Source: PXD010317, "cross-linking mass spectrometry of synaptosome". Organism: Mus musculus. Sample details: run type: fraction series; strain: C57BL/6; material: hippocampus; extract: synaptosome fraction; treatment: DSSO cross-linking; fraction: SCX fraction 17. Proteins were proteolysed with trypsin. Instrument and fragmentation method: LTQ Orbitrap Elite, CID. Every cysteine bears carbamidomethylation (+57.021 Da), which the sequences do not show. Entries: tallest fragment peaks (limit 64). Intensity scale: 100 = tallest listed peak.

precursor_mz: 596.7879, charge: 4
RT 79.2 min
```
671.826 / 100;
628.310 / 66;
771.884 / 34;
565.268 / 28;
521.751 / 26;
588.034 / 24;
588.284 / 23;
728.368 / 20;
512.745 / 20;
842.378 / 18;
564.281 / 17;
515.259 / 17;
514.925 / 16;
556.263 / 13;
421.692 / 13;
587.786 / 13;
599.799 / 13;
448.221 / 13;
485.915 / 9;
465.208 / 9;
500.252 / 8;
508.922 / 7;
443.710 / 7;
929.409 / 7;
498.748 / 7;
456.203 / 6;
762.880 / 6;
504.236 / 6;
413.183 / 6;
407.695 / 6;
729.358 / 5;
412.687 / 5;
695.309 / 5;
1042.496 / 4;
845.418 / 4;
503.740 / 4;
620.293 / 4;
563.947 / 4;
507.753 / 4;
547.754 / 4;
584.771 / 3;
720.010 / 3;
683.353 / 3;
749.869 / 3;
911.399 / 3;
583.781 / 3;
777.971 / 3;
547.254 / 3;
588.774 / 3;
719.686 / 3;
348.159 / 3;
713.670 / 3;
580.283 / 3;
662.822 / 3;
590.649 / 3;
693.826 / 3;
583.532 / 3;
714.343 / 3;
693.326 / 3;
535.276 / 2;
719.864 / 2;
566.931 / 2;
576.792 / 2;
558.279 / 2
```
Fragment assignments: 348.159 is b6²⁺, 412.687 is b7-H2O²⁺, 413.183 is b7-NH3²⁺, 421.692 is b7²⁺, 443.710 is y7²⁺, 448.221 is y12³⁺, 456.203 is b8-H2O²⁺, 465.208 is b8²⁺, 485.915 is y13³⁺, 500.252 is y8²⁺, 512.745 is b9-H2O²⁺, 514.925 is y14³⁺, 515.259 is y14³⁺ iso1, 521.751 is b9²⁺, 556.263 is b10-H2O²⁺, 563.947 is y15³⁺, 564.281 is y9²⁺, 565.268 is b10²⁺, 580.283 is b5, 584.771 is b11-H2O²⁺, 599.799 is y10²⁺, 620.293 is b12-H2O²⁺, 628.310 is y11²⁺, 662.822 is y12-H2O²⁺, 671.826 is y12²⁺, 693.326 is b13²⁺, 693.826 is b13²⁺ iso1, 695.309 is b6, 728.368 is y13²⁺, 749.869 is b14²⁺, 762.880 is y14-H2O²⁺, 771.884 is y14²⁺, 842.378 is b7, 845.418 is y15²⁺, 911.399 is b8-H2O, 929.409 is b8, 1042.496 is b9
Best candidate: NLHQSN(deam)FSLSGAQIDDNNPRR
How sure: weak
Could also be: N(deam)LHQSNFSLSGAQIDDNNPRR (very weak)
Protein's organism: Mus musculus
Measured neutral mass: 2383.122 Da